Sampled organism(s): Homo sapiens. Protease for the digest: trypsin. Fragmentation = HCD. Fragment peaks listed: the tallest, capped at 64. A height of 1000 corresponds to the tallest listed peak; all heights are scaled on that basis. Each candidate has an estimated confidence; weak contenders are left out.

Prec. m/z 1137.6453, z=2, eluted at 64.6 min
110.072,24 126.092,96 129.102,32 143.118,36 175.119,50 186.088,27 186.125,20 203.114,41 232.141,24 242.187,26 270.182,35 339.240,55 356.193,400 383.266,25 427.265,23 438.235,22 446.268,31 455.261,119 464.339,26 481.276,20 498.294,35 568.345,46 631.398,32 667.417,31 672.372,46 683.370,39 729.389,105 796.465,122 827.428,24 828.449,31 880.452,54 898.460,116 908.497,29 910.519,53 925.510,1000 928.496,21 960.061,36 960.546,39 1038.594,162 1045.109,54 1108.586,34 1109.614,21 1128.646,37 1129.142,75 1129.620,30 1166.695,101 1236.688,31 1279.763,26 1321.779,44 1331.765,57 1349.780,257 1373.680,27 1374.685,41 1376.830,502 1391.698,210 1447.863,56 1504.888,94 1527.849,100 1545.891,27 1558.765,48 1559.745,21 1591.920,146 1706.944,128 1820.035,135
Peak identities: {"y(1)+": 175.119, "y(2)+": 232.141, "int. IK": 242.187, "int. PIK": 339.240, "b(3)+": 356.193, "a(4)+": 427.265, "b(4)-NH3+": 438.235, "y(4)+": 446.268, "b(4)+": 455.261, "b(5)+": 568.345, "y(6)+": 672.372, "b(6)+": 683.370, "y(7)+": 729.389, "y(16)++": 796.465, "b(8)+": 827.428, "y(8)+": 828.449, "b(9)-H2O+": 880.452, "b(9)+": 898.460, "y(9)-NH3+": 908.497, "y(18)++": 910.519, "y(9)+": 925.510, "y(19)++": 960.061, "y(10)+": 1038.594, "b(11)+": 1108.586, "precursor-H2O++": 1128.646, "precursor-NH3++": 1129.142, "y(11)+": 1166.695, "b(12)+": 1236.688, "y(12)+": 1279.763, "a(13)+": 1321.779, "b(13)-H2O+": 1331.765, "b(13)+": 1349.780, "y(13)+": 1376.830, "y(14)+": 1447.863, "y(15)+": 1504.888, "b(15)+": 1545.891, "y(16)+": 1591.920, "y(17)+": 1706.944, "y(18)+": 1820.035}
Candidate sequences:
1. (+42.01)-GQKVLDSGAPIKIPVGPETLGR | 95%
Modified residues: acetylation on the N-terminus
Theoretical neutral mass: 2273.2743 Da
Mass error: +0.8 ppm
Protein's organism: Homo sapiens
Order not fixed by the main ion series: G1-K3, P17-E18, T19-L20